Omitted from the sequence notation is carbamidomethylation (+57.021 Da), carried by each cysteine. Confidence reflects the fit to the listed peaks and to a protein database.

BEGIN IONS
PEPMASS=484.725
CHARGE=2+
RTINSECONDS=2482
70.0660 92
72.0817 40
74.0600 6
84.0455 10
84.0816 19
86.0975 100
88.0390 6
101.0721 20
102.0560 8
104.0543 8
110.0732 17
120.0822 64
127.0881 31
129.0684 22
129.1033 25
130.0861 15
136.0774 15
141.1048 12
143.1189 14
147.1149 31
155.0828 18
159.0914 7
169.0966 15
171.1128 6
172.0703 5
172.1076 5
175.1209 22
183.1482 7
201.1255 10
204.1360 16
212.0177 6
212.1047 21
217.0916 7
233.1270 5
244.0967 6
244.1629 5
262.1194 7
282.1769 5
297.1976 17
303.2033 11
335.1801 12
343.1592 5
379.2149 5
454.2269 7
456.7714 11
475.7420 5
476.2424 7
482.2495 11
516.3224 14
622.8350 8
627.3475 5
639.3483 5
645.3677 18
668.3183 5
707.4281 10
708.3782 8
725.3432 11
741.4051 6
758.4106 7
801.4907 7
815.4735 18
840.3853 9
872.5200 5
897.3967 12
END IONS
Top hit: AGDGWFGMK
Estimated confidence: high, 98%
Formula: C44H61N11O12S
Backbone bonds with an ion: 7 of 8
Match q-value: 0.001
From protein: Deoxynucleotidyltransferase terminal-interacting protein 2 (DNTTIP2, Q5QJE6)
Protein's organism: Homo sapiens
Order not shown by the fragments: G7-M8
Ions assigned: imm K-NH3 at 84.08, a2 at 101.07, imm M at 104.05, imm F at 120.08, b2 at 129.07, y1-H2O at 129.10, y1-NH3 at 130.09, y1 at 147.11, imm W at 159.09, b3 at 244.10, y3 at 335.18, y4 at 482.25, y5 at 668.32, y6 at 725.34, y7 at 840.39, y8 at 897.40

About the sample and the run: The origin of the sample is Homo sapiens. Sample details: strain: HK-2; material: cells. Enzyme: trypsin. Instrument: Q Exactive (fragmentation by HCD).